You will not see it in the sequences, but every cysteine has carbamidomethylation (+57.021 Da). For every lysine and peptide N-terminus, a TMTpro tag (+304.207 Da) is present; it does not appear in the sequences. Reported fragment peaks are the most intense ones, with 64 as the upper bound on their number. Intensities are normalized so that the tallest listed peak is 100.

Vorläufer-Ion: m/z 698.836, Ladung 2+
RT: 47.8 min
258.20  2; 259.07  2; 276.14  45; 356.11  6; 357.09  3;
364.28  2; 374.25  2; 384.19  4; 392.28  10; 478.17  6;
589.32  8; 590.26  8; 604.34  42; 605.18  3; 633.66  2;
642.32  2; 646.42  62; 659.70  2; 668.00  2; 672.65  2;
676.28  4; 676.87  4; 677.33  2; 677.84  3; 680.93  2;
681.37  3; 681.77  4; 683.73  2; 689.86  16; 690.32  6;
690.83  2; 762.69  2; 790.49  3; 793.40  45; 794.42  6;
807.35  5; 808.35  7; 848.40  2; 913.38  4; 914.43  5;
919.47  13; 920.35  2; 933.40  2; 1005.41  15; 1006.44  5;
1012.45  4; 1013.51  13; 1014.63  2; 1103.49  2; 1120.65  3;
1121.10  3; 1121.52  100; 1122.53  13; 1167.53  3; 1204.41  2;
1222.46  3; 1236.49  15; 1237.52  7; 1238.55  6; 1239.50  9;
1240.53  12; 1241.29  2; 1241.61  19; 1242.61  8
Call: SPDWESDTR 0.99
Modifications: only the fixed ones
Monoisotopic mass: 1395.6591 Da
Bond coverage: 7 of 8
Order not shown by the fragments: P2-D3
Assigned peaks:
| m/z | ion |
|---|---|
| 1121.52 | b7 |
| 276.14 | y2 |
| 793.40 | y6 |
| 604.34 | b3 |
| 689.86 | p-H2O^2+ |
| 1005.41 | y8 |
| 919.47 | b5 |
| 1122.53 | b7 iso1 |
| 392.28 | b1 |
| 589.32 | y5-H2O |
| 478.17 | y4 |
| 794.42 | y6 iso1 |
| 1006.44 | b6 |
| 1222.46 | b8 |
| 605.18 | b3 iso1 |
| 790.49 | b4 |
| 1103.49 | b7-H2O |
| 259.07 | y2-NH3 |
| 920.35 | b5 iso1 |
| 364.28 | a1 |

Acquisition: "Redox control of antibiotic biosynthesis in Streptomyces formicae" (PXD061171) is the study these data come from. Sample origin: Streptomyces formicae. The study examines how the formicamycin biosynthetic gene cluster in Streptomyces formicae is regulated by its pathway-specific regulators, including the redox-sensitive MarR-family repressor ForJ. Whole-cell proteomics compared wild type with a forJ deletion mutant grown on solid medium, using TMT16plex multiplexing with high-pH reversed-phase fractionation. Sample details: material: whole-cell biomass; medium: SFM agar; time: 5 days growth. The peptides come from proteins digested with trypsin. MS instrument: Orbitrap Eclipse | fragmentation: CID. Expect fragment mass errors of up to 0.5 m/z.